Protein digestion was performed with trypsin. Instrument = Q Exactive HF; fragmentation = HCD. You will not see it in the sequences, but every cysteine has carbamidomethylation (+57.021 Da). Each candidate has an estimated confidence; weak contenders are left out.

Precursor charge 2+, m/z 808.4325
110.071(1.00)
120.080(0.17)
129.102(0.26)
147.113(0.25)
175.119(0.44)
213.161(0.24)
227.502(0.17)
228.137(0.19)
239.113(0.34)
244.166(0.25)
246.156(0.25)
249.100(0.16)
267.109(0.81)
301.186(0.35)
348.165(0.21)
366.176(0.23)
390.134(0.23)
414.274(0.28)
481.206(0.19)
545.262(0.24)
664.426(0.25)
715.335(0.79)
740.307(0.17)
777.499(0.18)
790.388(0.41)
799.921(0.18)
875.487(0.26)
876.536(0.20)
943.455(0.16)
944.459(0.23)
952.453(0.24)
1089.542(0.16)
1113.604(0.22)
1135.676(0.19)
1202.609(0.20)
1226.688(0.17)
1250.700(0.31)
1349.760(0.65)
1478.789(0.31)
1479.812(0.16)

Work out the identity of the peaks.
immonium H: 110.071
y1-H2O: 129.102
y1: 147.113
int VL: 213.161
int QV: 228.137
a2: 239.113
y2: 244.166
b2-H2O: 249.100
b2: 267.109
y3: 301.186
b3-H2O: 348.165
b3: 366.176
y4: 414.274
b4: 481.206
b9^2+: 545.262
y6: 664.426
b6: 740.307
y7: 777.499
parent-NH3^2+: 799.921
b8: 952.453
y10: 1135.676
b10: 1202.609
y11: 1250.700
y12: 1349.760
y13: 1478.789

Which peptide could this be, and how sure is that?
HEVDMQVLHLLGPK
Conf.: confident
Close rivals: nothing close

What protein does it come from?
Glutamine--tRNA ligase (QARS1, Q3MHH4), residues 167 to 180.